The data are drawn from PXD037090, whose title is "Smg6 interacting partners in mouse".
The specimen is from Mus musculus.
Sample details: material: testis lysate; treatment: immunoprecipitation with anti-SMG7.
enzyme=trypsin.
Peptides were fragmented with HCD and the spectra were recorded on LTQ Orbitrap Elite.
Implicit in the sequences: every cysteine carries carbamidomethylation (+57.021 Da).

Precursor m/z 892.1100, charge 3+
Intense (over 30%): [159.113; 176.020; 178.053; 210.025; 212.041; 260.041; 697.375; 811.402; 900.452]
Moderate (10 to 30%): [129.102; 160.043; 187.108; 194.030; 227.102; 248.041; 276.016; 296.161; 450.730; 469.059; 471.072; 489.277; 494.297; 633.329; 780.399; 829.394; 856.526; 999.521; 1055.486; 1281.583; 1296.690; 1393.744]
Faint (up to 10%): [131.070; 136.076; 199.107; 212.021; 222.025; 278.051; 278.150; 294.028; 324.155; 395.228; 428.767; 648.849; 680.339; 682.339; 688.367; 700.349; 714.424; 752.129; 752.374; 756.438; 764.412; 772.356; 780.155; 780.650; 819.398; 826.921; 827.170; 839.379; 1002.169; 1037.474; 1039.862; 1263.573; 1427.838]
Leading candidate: EALEKEEPEPEPPTVVPQADEGRK
Est. probability: 90%
Chemical formula: C115H184N30O43 | Monoisotopic mass: 2673.3134 Da | Precursor error: -1.9 ppm | Cleavages seen: 8 of 23 | Order not fixed by the main ion series: E1-E6, P8-E9, P10-E11, P13-V15, P17-D20, E21-K24
Peak annotations: 697.38 -> y13^2; 900.45 -> y8; 1281.58 -> b11; 450.73 -> y8^2; 129.10 -> y1-18; 494.30 -> int PPTVV; 1055.49 -> b9; 829.39 -> b7; 999.52 -> y9; 1296.69 -> y12; 489.28 -> y4; 1393.74 -> y13; 296.16 -> b3-18; 1263.57 -> b11-18; 1037.47 -> b9-18; 395.23 -> int PPTV; 324.16 -> int PEP; 688.37 -> y13-18^2; 700.35 -> b6; 648.85 -> y12^2; 682.34 -> b6-18